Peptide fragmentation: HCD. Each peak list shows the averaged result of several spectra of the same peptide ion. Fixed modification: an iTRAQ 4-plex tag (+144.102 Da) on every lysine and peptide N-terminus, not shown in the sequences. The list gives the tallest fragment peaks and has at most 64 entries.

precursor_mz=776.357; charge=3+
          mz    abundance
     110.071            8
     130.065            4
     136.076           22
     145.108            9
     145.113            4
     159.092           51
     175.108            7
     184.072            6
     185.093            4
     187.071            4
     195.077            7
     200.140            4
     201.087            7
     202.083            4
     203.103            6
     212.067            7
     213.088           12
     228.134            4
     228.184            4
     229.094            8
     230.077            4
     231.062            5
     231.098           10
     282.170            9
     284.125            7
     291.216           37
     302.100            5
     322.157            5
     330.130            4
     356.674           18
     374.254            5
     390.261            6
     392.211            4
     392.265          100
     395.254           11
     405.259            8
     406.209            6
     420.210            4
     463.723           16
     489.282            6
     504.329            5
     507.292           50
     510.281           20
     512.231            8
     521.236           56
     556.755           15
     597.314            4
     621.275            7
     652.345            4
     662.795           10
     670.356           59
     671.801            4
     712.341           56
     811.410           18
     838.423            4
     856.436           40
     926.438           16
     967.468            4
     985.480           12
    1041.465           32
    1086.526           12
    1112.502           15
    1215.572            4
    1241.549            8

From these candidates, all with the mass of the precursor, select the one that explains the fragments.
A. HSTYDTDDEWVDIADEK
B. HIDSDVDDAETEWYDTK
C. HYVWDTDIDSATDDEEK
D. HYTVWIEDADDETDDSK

It is B, HIDSDVDDAETEWYDTK. Matching the b and y ions to the spectrum gives 2 for A, 25 for B, 2 for C and 3 for D.

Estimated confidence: 99%
Peak annotations:
291.216  y1
392.265  y2
507.292  y3
670.356  y4
856.436  y5
985.480  y6
1086.526  y7
1215.572  y8
282.170  b1
395.254  b2
510.281  b3
597.314  b4
712.341  b5
356.674  b5^2
811.410  b6
406.209  b6^2
926.438  b7
463.723  b7^2
1041.465  b8
521.236  b8^2
1112.502  b9
556.755  b9^2
1241.549  b10
621.275  b10^2
671.801  b11^2
374.254  y2-18
489.282  y3-18
652.345  y4-18
838.423  y5-18
420.210  y5-17^2
967.468  y6-18
512.231  b8-18^2
662.795  b11-18^2
187.071  int(DA)
201.087  int(AE)
203.103  int(ET-28)
213.088  int(ET-18)
231.062  int(DD)
231.098  int(ET)
302.100  int(DDA)
330.130  int(DVD)
110.071  immonium H
136.076  immonium Y
159.092  immonium W
145.108  tag ion